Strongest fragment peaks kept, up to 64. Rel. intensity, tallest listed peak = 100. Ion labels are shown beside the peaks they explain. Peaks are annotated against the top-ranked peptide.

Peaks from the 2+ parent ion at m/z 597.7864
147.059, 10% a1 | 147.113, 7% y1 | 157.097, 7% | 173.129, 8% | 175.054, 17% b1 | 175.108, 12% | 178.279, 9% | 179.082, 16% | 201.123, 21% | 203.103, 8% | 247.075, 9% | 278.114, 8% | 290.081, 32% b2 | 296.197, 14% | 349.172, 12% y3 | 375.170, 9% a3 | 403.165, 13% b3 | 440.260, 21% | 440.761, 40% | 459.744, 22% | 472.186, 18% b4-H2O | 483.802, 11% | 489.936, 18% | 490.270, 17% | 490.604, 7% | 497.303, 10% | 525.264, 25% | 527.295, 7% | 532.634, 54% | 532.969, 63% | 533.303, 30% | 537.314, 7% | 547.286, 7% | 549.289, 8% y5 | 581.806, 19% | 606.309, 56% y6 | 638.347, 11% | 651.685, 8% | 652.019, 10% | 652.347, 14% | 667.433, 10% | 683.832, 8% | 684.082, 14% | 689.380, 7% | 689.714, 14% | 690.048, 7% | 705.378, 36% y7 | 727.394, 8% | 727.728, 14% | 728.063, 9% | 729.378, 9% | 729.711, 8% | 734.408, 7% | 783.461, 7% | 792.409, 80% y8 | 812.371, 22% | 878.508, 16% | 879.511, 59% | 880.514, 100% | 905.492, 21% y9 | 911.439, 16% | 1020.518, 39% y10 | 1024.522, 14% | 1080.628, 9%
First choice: [+43.0058]-MDLSVGSLSDK
Match probability: 0.90
Runners-up: nothing close
Molecular formula: C48H83N13O20S | Monoisotopic mass: 1193.5598 Da | Intensity explained: 29% | Cleavages seen: 8 of 10 | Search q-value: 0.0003 | Protein match: Trinucleotide repeat-containing gene 6B protein (TNRC6B, Q9UPQ9)

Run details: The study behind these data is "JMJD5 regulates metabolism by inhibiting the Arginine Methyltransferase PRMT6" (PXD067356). Species listed for the study: Homo sapiens and Mus musculus. The sample: genotype: JMJD5 catalytically dead mutant. Enzyme: trypsin. Data were collected with HCD fragmentation on Orbitrap Fusion Lumos.